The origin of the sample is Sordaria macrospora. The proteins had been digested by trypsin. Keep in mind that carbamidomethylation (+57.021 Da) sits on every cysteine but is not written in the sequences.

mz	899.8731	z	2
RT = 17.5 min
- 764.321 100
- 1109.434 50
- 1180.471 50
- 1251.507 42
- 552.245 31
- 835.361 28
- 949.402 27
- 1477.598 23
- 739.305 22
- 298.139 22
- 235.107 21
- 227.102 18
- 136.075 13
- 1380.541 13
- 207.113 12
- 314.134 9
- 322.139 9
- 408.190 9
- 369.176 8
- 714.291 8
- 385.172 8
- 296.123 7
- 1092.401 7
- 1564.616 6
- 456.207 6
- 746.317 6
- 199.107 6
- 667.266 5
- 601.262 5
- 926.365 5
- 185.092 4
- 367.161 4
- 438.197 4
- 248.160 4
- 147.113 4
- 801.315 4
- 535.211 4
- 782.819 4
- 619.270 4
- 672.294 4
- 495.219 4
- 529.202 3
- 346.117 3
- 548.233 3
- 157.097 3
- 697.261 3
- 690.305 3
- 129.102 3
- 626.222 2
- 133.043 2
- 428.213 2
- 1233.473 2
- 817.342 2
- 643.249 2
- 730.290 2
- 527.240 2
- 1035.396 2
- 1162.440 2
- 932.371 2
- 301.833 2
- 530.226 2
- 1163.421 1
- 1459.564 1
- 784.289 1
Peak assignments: y7 at 764.321, y10 at 1109.434, y11 at 1180.471, y12 at 1251.507, y5 at 552.245, y8 at 835.361, y9 at 949.402, y14 at 1477.598, y14++ at 739.305, internal PEA at 298.139, b2 at 235.107, internal PE at 227.102, Y immonium at 136.075, y13 at 1380.541, a2 at 207.113, internal SPE at 314.134, b3 at 322.139, y3 at 408.190, internal PEAA at 369.176, internal ASPE at 385.172, internal SPE-H2O at 296.123, y10-NH3 at 1092.401, y15 at 1564.616, y7-H2O at 746.317, internal PE-CO at 199.107, y6 at 667.266, b6-H2O at 601.262, internal SP at 185.092, y2 at 248.160, y1 at 147.113, y5-NH3 at 535.211, y15++ at 782.819, b6 at 619.270, b7-H2O at 672.294, y4 at 495.219, internal ACN at 346.117, b5 at 548.233, internal SP-CO at 157.097, b7 at 690.305, y1-H2O at 129.102, C(cam) immonium at 133.043, y8-H2O at 817.342, internal PEAACN at 643.249, y9-NH3 at 932.371, b5-H2O at 530.226
Peptide call: YASPEAACNAPDGSCTK [0.99]
Theoretical neutral mass: 1797.7298 Da | Explained intensity: 91% | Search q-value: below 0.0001 | Measured neutral mass: 1797.732 Da | Order not shown by the fragments: Y1-A2